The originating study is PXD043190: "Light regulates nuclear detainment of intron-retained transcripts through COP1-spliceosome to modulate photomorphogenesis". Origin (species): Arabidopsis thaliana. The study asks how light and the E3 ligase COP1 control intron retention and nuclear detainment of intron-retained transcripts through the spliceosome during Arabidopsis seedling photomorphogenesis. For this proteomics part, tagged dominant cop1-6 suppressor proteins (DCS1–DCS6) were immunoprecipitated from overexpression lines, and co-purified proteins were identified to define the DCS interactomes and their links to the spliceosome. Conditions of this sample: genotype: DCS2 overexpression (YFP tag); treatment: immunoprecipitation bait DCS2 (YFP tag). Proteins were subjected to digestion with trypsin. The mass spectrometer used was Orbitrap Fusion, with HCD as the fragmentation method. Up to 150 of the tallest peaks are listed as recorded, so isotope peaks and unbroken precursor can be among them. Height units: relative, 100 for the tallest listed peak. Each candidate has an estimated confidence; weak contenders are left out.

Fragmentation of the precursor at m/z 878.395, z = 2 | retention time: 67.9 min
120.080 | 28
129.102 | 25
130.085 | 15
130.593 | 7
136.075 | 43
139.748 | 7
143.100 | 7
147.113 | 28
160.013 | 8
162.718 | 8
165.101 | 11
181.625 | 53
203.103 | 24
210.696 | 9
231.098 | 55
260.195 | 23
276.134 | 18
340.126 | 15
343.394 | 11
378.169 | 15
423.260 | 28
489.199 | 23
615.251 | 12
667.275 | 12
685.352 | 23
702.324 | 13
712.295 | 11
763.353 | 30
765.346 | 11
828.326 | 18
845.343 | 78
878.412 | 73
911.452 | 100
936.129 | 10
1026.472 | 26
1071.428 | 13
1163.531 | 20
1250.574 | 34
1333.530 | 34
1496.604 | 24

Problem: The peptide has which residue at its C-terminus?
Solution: K, lysine.

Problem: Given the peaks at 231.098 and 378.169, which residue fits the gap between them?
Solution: Difference 147.071, in line with phenylalanine (F) (residue mass 147.068).

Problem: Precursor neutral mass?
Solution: Neutral mass: 1754.775 Da; formula: (m/z − 1.00728) × 2.

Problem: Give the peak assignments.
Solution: Imm-F (120.080); y1-18 (129.102); y1-17 (130.085); Imm-Y (136.075); y1 (147.113); a2 (203.103); b2 (231.098); y2 (260.195); internal FQ (276.134); internal SHD (340.126); b3 (378.169); y3 (423.260); b4-17 (489.199); b11^2 (667.275); y5 (685.352); b6-18 (712.295); y12^2 (763.353); internal PEFDYL (765.346); b7-17 (828.326); b7 (845.343); y7 (911.452); y8 (1026.472); b9 (1071.428); y9 (1163.531); y10 (1250.574); b11 (1333.530); b12 (1496.604)

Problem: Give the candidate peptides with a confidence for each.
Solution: TEFQSHDPEFDYLK
Match probability: 99%
Runners-up: -

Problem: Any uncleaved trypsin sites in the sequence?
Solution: No.

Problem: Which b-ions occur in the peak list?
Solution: b2, b3, b7, b9, b11 and b12.

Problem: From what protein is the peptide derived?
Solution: Serine/threonine protein phosphatase 2A 55 kDa regulatory subunit B alpha isoform (PP2AB1, Q38821), residues 96 to 109 (other genes whose proteins hold it: 3).

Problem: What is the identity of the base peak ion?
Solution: Ion y7 is the peak at m/z 911.452: the last 7 residues (PEFDYLK), charge 1+.